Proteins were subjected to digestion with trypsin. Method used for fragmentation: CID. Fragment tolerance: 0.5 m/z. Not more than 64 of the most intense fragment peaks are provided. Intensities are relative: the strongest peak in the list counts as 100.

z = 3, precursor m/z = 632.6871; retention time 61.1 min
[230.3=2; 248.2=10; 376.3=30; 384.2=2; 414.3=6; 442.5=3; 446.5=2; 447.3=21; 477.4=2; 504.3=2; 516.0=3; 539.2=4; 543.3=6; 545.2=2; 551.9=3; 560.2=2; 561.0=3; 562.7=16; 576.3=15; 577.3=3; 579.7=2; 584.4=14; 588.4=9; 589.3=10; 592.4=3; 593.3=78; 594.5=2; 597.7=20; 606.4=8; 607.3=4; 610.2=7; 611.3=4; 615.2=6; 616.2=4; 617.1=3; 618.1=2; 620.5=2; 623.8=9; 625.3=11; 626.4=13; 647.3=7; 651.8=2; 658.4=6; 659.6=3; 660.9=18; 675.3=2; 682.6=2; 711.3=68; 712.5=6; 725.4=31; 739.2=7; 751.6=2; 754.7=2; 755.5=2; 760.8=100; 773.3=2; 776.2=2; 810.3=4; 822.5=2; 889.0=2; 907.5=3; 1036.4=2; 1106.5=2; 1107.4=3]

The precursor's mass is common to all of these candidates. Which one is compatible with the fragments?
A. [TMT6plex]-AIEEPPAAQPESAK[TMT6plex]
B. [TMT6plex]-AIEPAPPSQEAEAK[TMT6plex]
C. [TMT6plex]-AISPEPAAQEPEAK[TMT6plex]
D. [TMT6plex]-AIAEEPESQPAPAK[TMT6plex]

Choice B, [TMT6plex]-AIEPAPPSQEAEAK[TMT6plex]. Matched b and y ions: 6 for A, 10 for B, 4 for C and 6 for D.

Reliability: 0.99
Marked peaks: [(376.3, "y1"), (414.3, "b2"), (447.3, "y2"), (543.3, "b3"), (576.3, "y3"), (577.3, "y3 M+1"), (584.4, "y9-H2O(2+)"), (593.3, "y9(2+)"), (625.3, "b10(2+)"), (647.3, "y4"), (660.9, "b11(2+)"), (711.3, "b5"), (725.4, "b12(2+)"), (760.8, "b13(2+)")]